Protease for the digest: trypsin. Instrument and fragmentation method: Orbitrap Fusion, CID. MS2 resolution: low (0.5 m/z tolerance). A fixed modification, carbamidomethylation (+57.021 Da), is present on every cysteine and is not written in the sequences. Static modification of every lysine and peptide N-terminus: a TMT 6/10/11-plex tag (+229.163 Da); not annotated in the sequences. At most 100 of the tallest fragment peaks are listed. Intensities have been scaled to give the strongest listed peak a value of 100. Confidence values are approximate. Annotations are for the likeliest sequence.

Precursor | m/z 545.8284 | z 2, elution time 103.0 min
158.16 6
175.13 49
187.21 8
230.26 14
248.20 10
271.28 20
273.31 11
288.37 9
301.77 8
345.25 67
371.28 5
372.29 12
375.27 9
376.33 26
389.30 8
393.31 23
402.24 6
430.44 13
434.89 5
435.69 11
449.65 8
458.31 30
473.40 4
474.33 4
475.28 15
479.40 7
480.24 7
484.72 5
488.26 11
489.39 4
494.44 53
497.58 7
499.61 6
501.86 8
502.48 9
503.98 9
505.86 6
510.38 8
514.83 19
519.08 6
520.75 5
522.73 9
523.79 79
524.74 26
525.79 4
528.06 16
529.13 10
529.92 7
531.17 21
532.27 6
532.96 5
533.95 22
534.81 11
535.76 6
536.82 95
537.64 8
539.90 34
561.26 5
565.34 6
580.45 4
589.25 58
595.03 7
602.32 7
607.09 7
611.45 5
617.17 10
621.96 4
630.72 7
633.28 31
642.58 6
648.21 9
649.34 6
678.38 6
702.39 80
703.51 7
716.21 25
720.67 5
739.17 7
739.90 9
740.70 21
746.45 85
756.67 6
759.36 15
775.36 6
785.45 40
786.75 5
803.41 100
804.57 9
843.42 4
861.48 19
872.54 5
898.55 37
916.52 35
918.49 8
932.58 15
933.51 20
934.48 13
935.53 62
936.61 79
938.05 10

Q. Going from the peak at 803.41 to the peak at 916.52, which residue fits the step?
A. The peaks are 113.11 apart, matching leucine or isoleucine (L/I) with residue mass 113.08.

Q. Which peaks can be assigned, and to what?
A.
- 175.13: y1
- 389.30: y3
- 633.28: y5
- 746.45: y6
- 345.25: b1
- 458.31: b2
- 589.25: b3
- 702.39: b4
- 803.41: b5
- 916.52: b6
- 158.16: y1-17
- 371.28: y3-18
- 785.45: b5-18
- 898.55: b6-18
- 561.26: a3
- 536.82: precursor-18^2+
- 703.51: b4 13C
- 804.57: b5 13C

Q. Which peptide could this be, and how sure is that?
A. DIMLTLR (firm, 99%)

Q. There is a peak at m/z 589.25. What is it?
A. m/z 589.25, ion b3, the first 3 residues (DIM), charge 1+.

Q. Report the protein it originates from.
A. WD40 repeat protein (PAPYR_3362, A0ABQ8UMF2), residues 141 to 147.

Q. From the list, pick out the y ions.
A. y1, y3, y5 and y6.